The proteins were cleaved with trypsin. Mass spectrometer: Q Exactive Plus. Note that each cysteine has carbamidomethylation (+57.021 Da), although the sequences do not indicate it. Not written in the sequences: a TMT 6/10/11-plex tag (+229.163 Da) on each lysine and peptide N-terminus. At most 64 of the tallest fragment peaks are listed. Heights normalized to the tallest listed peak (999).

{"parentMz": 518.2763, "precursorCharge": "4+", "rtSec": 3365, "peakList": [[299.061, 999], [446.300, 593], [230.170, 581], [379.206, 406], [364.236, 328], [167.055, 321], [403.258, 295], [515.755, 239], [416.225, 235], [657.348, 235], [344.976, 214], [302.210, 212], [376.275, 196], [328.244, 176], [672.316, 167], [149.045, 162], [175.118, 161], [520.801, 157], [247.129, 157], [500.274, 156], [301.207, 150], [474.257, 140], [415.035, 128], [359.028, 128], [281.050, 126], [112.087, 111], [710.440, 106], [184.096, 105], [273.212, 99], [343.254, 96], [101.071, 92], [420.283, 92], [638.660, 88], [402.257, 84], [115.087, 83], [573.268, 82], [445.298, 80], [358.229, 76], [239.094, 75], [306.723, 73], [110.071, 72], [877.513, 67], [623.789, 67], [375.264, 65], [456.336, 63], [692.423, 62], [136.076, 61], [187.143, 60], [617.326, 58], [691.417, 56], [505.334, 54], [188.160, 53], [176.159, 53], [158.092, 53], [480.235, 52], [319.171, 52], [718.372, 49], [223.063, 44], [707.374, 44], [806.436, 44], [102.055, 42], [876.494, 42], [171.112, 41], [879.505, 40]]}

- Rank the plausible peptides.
  LLRDPTDASDANRPSGR (0.99)

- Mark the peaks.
  112.087 imm(R-NH3); 158.092 y1-NH3+; 175.118 y1+; 230.170 intact tag; 306.723 b3++; 319.171 y3+; 343.254 b1+; 364.236 b4++; 379.206 y7++; 416.225 y4+; 456.336 b2+; 480.235 y9++; 515.755 y10++; 520.801 b7++; 573.268 y11++; 623.789 y12++; 657.348 b10++; 672.316 y13++; 710.440 b4-NH3+

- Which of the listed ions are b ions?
  b1, b2, b3, b4, b7 and b10.

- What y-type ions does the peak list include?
  y1, y3, y4, y7, y9, y10, y11, y12 and y13.